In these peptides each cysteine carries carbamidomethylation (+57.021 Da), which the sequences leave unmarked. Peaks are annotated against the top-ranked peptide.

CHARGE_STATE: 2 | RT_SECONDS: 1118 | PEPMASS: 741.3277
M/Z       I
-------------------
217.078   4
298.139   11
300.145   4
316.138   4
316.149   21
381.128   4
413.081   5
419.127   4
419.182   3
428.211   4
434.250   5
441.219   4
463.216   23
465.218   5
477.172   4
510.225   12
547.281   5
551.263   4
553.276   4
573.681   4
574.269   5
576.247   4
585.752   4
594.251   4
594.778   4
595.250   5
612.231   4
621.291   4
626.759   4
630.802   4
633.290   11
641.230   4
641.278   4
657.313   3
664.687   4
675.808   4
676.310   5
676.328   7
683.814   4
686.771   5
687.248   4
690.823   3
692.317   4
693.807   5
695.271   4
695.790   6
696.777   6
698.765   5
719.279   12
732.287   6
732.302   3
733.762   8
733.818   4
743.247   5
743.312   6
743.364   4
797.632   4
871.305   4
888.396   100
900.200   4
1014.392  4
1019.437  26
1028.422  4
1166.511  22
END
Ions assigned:
y4	547.281
y5 +E	676.328
y7 +PD	888.396
y8 +M	1019.437
y8++	510.225
y9 +F	1166.511
y10++ +V	633.290
y11++ +T	683.814
b2 +DT	217.078
b3 +V	316.149
b4 +F	463.216
b5 +M	594.251
b3-H2O	298.139
b5-H2O	576.247
Candidate: DTVFMPDEDERK
Assignment confidence: 0.99
Calculated mass: 1480.6504 Da; Error: -6.4 ppm; Matched intensity: 53%; Bonds covered: 7 of 11; Measured neutral mass: 1480.641 Da

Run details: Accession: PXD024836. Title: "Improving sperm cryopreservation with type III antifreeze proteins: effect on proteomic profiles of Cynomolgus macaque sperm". Experimental condition: organism: Macaca fascicularis; material: sperm. Digestion protease: trypsin. The spectra were recorded on timsTOF Pro.